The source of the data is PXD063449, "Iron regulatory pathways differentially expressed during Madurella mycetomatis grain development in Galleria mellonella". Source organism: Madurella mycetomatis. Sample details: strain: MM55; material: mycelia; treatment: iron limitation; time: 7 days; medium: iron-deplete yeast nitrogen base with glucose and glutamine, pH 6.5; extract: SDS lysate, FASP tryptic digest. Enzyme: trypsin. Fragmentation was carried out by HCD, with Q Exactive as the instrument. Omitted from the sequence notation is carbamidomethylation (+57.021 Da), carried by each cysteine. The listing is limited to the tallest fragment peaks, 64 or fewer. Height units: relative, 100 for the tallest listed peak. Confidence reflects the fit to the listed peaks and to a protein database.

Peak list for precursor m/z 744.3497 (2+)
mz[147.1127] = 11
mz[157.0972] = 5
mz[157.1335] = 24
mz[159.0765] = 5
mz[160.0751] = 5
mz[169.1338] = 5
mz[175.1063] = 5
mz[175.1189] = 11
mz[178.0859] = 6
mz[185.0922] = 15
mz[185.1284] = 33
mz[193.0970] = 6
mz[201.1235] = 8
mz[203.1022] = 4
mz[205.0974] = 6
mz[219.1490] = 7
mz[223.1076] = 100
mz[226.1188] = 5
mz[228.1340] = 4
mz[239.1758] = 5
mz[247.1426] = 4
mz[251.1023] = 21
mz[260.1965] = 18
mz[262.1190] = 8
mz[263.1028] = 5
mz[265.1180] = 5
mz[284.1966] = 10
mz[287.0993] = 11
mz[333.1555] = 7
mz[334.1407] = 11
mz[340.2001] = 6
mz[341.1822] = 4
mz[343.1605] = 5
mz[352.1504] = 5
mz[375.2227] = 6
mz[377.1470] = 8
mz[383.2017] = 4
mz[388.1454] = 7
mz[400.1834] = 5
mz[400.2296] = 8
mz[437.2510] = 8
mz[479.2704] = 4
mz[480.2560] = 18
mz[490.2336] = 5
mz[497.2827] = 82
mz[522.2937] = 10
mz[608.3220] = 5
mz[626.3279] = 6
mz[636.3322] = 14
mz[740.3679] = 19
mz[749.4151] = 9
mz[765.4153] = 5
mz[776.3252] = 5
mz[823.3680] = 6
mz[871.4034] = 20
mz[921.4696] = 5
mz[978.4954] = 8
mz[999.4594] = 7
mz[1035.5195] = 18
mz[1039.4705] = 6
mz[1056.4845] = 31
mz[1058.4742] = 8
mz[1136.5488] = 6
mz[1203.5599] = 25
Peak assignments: {"147.1127": "y1 +K", "260.1965": "y2 +I", "375.2227": "y3 +D", "522.2937": "y4 +F", "636.3322": "y5 +N", "749.4151": "y6 +I", "921.4696": "y8 +GD", "978.4954": "y9 +G", "1035.5195": "y10 +G", "1136.5488": "y11 +T", "251.1023": "b2 +SY", "352.1504": "b3 +T", "334.1407": "b3-H2O", "223.1076": "a2", "287.0993": "internal GGGD", "343.1605": "internal DIN", "377.1470": "internal NFD", "400.1834": "internal GDIN"}
Best match: SYTTGGGDINFDIK
Estimated confidence: probable
Modified residues: none
Theoretical neutral mass: 1486.6940 Da
Error: -6.1 ppm
Cleavages seen: 11 of 13
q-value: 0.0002
Species: Madurella mycetomatis
Observed mass: 1486.685 Da
Order not shown by the fragments: S1-Y2, G7-D8